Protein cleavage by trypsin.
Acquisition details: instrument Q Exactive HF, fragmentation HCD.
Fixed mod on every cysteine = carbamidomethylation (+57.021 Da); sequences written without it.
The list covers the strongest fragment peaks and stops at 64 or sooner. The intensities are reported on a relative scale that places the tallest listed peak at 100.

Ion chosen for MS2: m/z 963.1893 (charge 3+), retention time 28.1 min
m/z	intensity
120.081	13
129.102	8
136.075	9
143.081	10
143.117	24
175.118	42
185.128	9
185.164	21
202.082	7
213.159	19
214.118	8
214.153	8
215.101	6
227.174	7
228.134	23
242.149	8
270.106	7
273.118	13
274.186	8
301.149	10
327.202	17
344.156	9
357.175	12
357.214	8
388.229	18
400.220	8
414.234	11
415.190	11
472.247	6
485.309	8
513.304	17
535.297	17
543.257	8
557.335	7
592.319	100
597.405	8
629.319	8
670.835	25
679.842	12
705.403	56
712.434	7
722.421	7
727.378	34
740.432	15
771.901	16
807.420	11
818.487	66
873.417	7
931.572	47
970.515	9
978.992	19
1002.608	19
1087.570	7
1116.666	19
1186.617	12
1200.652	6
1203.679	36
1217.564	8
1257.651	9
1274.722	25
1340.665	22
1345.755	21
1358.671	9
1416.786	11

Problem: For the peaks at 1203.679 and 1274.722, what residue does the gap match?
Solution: Subtraction gives 71.043, which matches the residue mass of alanine (A) (71.037).

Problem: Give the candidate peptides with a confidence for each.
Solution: IVGSGVGGITETDATLAAASNAIILGFNVR (secure, 99%)

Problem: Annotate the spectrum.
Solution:
175.118: y1 +R
274.186: y2 +V
388.229: y3 +N
535.297: y4 +F
592.319: y5 +G
705.403: y6 +L
818.487: y7 +I
931.572: y8 +I
1002.608: y9 +A
1203.679: y11 +SN
1274.722: y12 +A
1345.755: y13 +A
1416.786: y14 +A
213.159: b2 +IV
357.214: b4 +GS
414.234: b5 +G
513.304: b6 +V
740.432: b9 +GGI
970.515: b11 +TE
1358.671: b15
722.421: b9-H2O
1340.665: b15-H2O
185.164: a2
485.309: a6
712.434: a9
143.081: int AA
185.128: int LA
202.082: int SN
214.118: int NV
227.174: int II
228.134: int GGI
273.118: int ASN
301.149: int VGSG
327.202: int VGGI
344.156: int AASN
120.081: F immonium

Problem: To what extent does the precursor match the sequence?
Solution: The error is +0.3 ppm relative to the theoretical m/z of 963.1890.

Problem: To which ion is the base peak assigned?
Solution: m/z 592.319 represents y5, namely the last 5 residues (GFNVR), charge 1+.

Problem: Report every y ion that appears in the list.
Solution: y1, y2, y3, y4, y5, y6, y7, y8, y9, y11, y12, y13 and y14.

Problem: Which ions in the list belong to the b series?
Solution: b2, b4, b5, b6, b9, b11 and b15.